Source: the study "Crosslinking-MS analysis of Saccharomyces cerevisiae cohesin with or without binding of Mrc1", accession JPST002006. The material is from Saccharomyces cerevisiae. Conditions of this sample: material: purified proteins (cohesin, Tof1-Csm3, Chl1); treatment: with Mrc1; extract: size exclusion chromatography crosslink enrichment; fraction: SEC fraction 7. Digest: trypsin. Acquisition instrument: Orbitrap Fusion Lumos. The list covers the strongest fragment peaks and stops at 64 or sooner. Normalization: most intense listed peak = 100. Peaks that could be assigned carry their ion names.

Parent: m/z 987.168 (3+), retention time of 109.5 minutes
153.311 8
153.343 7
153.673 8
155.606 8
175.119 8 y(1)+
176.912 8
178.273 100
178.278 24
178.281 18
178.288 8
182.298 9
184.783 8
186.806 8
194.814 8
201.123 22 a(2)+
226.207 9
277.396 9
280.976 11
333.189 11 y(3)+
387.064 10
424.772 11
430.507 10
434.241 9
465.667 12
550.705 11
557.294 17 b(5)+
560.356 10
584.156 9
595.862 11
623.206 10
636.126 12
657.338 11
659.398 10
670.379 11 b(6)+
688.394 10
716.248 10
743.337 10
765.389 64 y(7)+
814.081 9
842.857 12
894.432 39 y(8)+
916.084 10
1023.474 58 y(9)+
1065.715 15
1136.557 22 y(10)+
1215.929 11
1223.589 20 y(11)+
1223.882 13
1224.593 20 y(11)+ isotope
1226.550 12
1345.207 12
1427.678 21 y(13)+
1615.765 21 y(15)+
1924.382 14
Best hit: DLTNLLFETALLTSGFSLEEPTSFASR
Match confidence: 90%
Molecular formula: C133H207N31O45; Monoisotopic mass: 2958.4862 Da; From protein: ATP-dependent molecular chaperone HSC82 (HSC82, P15108); Location: 637-663; Species: Saccharomyces cerevisiae; Stretches of unproven order: D1-L5, F7-L12, T13-S14, G15-F16, P21-F24, A25-S26